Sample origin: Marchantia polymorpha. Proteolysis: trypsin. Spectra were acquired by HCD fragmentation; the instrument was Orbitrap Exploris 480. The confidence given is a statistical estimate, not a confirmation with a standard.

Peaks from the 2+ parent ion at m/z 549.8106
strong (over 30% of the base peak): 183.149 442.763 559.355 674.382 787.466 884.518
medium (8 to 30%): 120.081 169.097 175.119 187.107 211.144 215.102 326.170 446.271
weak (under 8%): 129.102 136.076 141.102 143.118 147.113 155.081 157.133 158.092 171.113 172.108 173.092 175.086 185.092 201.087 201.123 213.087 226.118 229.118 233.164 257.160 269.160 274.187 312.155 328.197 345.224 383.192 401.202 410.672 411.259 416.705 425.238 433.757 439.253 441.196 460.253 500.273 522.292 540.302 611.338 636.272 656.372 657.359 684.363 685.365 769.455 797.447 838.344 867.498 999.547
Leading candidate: VDPLDLTAVR
Match probability: 0.99
PTMs: none
Molecular formula: C48H83N13O16
Intensity explained: 89%
Source protein: Uncharacterized protein (AXG93_3384s1030, A0A176WEW8)
Location: 400-409
Species: Marchantia polymorpha
Stretches of unproven order: none
Ion assignments: {"internal AV-CO": 143.118, "internal TA-H2O": 155.081, "y1-NH3": 158.092, "internal AV": 171.113, "internal TA": 173.092, "y1": 175.119, "internal PL-CO": 183.149, "internal DP-CO": 185.092, "a2": 187.107, "internal LD-CO": 201.123, "internal PL": 211.144, "internal DP": 213.087, "b2": 215.102, "internal LD": 229.118, "y2-NH3": 257.160, "y2": 274.187, "b3": 312.155, "internal DPL": 326.170, "y3-NH3": 328.197, "y3": 345.224, "internal DLTA": 401.202, "b4": 425.238, "y8-H2O^2+": 433.757, "internal PLDL": 439.253, "internal DPLD": 441.196, "y8^2+": 442.763, "y4": 446.271, "y9^2+": 500.273, "internal PLDLT": 540.302, "y5": 559.355, "internal PLDLTA": 611.338, "y6-H2O": 656.372, "y6-NH3": 657.359, "y6": 674.382, "y7-H2O": 769.455, "y7": 787.466, "y8-NH3": 867.498, "y8": 884.518, "y9": 999.547}